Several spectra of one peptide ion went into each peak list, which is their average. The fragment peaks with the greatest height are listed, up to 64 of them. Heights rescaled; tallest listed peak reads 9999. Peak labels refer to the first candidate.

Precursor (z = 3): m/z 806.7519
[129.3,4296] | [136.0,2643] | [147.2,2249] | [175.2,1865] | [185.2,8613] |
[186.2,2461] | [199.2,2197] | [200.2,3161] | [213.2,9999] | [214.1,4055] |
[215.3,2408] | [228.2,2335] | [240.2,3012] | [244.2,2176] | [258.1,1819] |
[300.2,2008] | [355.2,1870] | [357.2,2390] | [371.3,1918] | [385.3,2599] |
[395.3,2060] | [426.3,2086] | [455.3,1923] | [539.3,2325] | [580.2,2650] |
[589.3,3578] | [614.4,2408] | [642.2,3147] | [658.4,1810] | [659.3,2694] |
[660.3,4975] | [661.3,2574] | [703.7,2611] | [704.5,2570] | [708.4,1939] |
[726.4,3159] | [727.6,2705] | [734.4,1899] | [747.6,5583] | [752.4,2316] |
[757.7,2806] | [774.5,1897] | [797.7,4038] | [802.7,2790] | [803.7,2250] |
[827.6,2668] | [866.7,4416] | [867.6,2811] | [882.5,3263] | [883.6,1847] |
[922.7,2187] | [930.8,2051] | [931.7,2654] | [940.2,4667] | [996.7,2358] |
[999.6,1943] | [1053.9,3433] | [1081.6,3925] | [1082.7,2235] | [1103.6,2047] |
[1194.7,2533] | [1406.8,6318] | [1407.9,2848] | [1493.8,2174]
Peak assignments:
y1 +K 147.2
y3 +FT 395.3
y5 +GH 589.3
y6 +H 726.4
y8 +GV 882.5
y10 +AQ 1081.6
y11 +I 1194.7
y13 +PD 1406.8
y14 +S 1493.8
y14^2 747.6
y19^2 1053.9
y20^2 +V 1103.6
b2 +VL 213.2
b4 +VN 426.3
b5 +I 539.3
b15^2 797.7
y6-18 708.4
y17-18^2 931.7
a2 185.2
y8 M+1 883.6
y10 M+1 1082.7
y13 M+1 1407.9
Leading candidate: VLVNIEQ[+0.9840]QSPDIAQGVHGHFTK [0.55] / VLVNIEQQ[+0.9840]SPDIAQGVHGHFTK [0.35] / VLVN[+0.9840]IEQQSPDIAQGVHGHFTK [0.05]

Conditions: Species: Zea mays. Precursors were fragmented using HCD. Expect fragment mass errors of up to 0.5 m/z.